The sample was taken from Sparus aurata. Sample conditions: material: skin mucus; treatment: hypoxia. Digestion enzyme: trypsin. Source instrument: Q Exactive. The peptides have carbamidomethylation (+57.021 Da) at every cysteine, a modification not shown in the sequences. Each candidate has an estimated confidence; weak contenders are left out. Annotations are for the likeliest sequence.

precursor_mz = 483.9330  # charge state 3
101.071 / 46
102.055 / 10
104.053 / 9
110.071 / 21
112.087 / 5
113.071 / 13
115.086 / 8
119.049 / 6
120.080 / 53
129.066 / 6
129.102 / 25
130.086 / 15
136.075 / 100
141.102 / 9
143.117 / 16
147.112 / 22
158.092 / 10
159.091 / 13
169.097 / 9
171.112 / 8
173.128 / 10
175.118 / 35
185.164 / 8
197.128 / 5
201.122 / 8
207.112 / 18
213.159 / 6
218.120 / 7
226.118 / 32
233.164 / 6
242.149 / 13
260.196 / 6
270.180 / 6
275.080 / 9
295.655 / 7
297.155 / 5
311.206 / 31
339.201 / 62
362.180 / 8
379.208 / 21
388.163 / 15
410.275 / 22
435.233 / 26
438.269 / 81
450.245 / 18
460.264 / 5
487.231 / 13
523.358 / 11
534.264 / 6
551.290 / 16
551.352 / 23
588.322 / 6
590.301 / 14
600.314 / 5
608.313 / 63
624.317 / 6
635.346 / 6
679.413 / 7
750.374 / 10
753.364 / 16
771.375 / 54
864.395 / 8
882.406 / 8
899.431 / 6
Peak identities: {"imm Y": 136.075, "b(5)+": 438.269, "y(6)+": 608.313, "b(4)+": 339.201, "y(7)+": 771.375, "imm F": 120.080, "imm Q": 101.071, "y(1)+": 175.118, "b(3)+": 226.118, "a(4)+": 311.206, "b(6)+": 551.352, "a(5)+": 410.275, "y(3)+": 379.208, "y(4)+": 450.245, "y(7)-H2O+": 753.364, "GL-CO internal": 143.117, "y(5)+": 551.290, "y(6)-H2O+": 590.301, "LQ internal": 242.149, "a(6)+": 523.358, "y(1)-NH3+": 158.092, "b(2)+": 169.097, "a(2)+": 141.102, "y(3)-NH3+": 362.180, "LV-CO internal": 185.164, "GL internal": 171.112, "y(8)-NH3+": 882.406, "b(7)+": 679.413, "y(6)-H2O++": 295.655, "GLV internal": 270.180, "LV internal": 213.159, "AG internal": 129.066, "y(5)-NH3+": 534.264, "y(8)+": 899.431, "imm R-NH3": 112.087}
Peptide: PAGLVLQYGTAGFR
ID confidence: high
Modifications: none | Molecular formula: C67H104N18O18 | Explained intensity: 72% | Cleavages seen: 11 of 13 | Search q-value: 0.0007 | Source protein: Phosphoacetylglucosamine mutase (PGM3, A0A671WXV4)